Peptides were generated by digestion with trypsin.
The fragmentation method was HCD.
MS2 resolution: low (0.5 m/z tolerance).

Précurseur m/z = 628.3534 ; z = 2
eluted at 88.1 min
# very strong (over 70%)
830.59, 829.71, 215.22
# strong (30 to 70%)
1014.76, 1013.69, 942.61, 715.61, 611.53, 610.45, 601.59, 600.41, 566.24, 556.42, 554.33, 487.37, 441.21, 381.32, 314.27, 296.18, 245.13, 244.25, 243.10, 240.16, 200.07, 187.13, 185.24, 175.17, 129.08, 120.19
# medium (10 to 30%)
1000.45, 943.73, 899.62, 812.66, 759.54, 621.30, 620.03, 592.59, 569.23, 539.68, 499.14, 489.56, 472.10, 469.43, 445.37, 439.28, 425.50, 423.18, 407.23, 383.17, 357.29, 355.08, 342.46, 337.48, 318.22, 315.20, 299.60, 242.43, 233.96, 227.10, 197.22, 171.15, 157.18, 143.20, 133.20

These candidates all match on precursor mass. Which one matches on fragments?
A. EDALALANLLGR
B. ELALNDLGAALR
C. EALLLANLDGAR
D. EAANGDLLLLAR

Best fit: B
Count of matched b and y ions: 2 for A, 10 for B, 6 for C and 3 for D.

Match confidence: 99%
Peaks accounted for: 829.71 = y(8), 215.22 = a(2), 942.61 = y(9), 487.37 = y(5), 1013.69 = y(10), 600.41 = y(6), 314.27 = b(3), 715.61 = y(7), 175.17 = y(1), 243.10 = b(2), 1014.76 = y(10) iso1, 296.18 = b(3)-18, 472.10 = y(9)^2+, 157.18 = y(1)-18, 943.73 = y(9) iso1, 469.43 = y(5)-18